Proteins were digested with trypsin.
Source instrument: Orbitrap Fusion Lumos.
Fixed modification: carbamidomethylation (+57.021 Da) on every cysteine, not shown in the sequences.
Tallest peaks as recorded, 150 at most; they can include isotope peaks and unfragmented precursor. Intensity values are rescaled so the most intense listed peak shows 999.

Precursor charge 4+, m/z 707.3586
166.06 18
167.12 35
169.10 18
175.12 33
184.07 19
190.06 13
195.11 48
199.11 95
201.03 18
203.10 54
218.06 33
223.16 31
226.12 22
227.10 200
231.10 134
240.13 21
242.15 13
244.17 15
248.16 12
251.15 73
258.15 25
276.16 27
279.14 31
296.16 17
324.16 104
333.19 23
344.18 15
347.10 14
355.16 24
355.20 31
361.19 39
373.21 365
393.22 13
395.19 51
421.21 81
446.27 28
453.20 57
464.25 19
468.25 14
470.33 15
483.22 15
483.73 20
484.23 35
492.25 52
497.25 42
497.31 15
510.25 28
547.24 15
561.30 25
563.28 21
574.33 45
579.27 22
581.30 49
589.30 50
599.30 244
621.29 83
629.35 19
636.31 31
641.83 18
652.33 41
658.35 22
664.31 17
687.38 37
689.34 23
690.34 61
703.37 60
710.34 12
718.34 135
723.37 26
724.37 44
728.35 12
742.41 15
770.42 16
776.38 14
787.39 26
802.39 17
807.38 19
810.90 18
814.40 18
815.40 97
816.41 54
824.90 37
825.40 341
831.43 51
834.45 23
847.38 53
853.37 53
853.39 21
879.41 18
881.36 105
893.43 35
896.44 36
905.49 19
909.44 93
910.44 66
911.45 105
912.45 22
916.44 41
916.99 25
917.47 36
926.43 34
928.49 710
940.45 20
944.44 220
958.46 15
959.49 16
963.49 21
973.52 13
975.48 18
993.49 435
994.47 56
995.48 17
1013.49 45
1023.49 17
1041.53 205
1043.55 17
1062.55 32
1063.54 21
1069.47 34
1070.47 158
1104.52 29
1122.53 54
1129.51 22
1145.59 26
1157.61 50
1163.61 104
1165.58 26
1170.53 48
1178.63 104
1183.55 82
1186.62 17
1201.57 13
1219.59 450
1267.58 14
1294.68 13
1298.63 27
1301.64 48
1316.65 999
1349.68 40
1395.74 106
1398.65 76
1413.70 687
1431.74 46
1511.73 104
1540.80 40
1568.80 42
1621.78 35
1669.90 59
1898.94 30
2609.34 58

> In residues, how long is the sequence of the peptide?
24 amino acid residues.

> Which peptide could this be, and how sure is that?
GCGPEKDHLYLQLHHLPQEQLASR (confidence 99%)

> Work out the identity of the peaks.
175.12 -> y1+, 190.06 -> a2+, 218.06 -> b2+, 333.19 -> y3+, 355.16 -> internal PQE, 355.20 -> internal PEK, 446.27 -> y4+, 468.25 -> internal LPQE, 483.22 -> internal PQEQ, 574.33 -> y5+, 658.35 -> y11++, 703.37 -> y6+, 814.40 -> y7-NH3+, 824.90 -> b14++, 831.43 -> y7+, 853.37 -> a8+, 881.36 -> b8+, 893.43 -> b15++, 911.45 -> y8-NH3+, 912.45 -> y8-NH3+ 13C, 916.99 -> y15++, 928.49 -> y8+, 1178.63 -> y10+, 1398.65 -> b12+, 1511.73 -> b13+, 1898.94 -> b16+, 2609.34 -> y22+

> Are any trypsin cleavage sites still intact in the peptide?
1 in total, after K6.

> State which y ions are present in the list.
y1, y3, y4, y5, y6, y7, y8, y10, y11, y15 and y22.

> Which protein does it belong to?
succinate dehydrogenase (g.20517, A0A1B6EZ12, Cuerna arida), residues 17 to 40.